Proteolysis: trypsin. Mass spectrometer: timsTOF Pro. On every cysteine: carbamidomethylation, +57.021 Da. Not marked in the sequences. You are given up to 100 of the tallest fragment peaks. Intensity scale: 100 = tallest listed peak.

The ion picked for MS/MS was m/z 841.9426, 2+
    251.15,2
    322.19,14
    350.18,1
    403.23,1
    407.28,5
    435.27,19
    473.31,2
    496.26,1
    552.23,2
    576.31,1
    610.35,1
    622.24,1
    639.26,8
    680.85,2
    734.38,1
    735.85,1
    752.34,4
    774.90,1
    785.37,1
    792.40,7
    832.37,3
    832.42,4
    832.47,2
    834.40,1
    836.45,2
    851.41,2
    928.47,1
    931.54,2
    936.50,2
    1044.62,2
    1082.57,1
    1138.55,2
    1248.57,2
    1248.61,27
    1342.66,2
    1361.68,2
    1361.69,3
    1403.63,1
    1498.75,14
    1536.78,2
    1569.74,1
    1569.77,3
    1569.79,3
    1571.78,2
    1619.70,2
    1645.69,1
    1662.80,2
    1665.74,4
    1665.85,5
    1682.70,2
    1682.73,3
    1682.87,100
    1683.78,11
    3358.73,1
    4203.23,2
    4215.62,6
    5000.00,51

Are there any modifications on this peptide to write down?
No.

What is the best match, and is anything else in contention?
LAHLPNSVVISCNMK, 99%

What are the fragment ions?
1682.87 = prec, 1248.61 = y11, 435.27 = b4, 1498.75 = y13, 322.19 = b3, 639.26 = y5, 407.28 = a4, 752.34 = y6, 1569.79 = y14, 1361.69 = y12, 832.47 = b8, 931.54 = b9, 851.41 = y7, 1536.78 = b14, 552.23 = y4, 1044.62 = b10, 622.24 = y5-NH3

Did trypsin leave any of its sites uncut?
Zero missed sites.

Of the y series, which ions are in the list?
y4, y5, y6, y7, y11, y12, y13 and y14.